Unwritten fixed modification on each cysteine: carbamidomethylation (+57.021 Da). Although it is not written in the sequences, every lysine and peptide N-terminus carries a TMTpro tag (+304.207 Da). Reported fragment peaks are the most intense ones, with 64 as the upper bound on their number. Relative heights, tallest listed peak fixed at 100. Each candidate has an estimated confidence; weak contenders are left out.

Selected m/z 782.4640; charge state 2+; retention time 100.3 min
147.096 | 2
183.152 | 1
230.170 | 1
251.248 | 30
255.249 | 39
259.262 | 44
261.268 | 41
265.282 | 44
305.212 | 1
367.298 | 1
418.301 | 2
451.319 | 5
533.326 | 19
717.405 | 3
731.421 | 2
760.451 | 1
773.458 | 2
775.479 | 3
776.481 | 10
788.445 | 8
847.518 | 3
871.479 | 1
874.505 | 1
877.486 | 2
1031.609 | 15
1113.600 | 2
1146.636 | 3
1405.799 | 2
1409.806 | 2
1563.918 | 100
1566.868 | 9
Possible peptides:
  IDPSAPLDK [0.99]
Modified residues: only the fixed ones | Monoisotopic mass: 1562.9165 Da | Error: -2.0 ppm | Bond coverage: 5 of 8 | Measured neutral mass: 1562.913 Da | Order not shown by the fragments: P3-S4, P6-D8
Fragment ions:
147.096 | 2 "none"
183.152 | 1 "none"
230.170 | 1 "none"
251.248 | 30 "none"
255.249 | 39 "none"
259.262 | 44 "none"
261.268 | 41 "none"
265.282 | 44 "none"
305.212 | 1 "whole tag"
367.298 | 1 "none"
418.301 | 2 "b1"
451.319 | 5 "y1"
533.326 | 19 "b2"
717.405 | 3 "b4"
731.421 | 2 "none"
760.451 | 1 "a5"
773.458 | 2 "precursor-H2O 2+"
775.479 | 3 "none"
776.481 | 10 "y4"
788.445 | 8 "b5"
847.518 | 3 "y5"
871.479 | 1 "none"
874.505 | 1 "none"
877.486 | 2 "none"
1031.609 | 15 "y7"
1113.600 | 2 "b8"
1146.636 | 3 "y8"
1405.799 | 2 "none"
1409.806 | 2 "none"
1563.918 | 100 "precursor"
1566.868 | 9 "none"

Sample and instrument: Taxonomy: Cricetulus griseus. Conditions of this sample: run type: fraction series; strain: CHO-K1 GS; material: cells; extract: tryptic peptides, high pH reversed-phase fraction; fraction: fraction 2. Peptides were generated by digestion with trypsin. MS used: timsTOF Pro.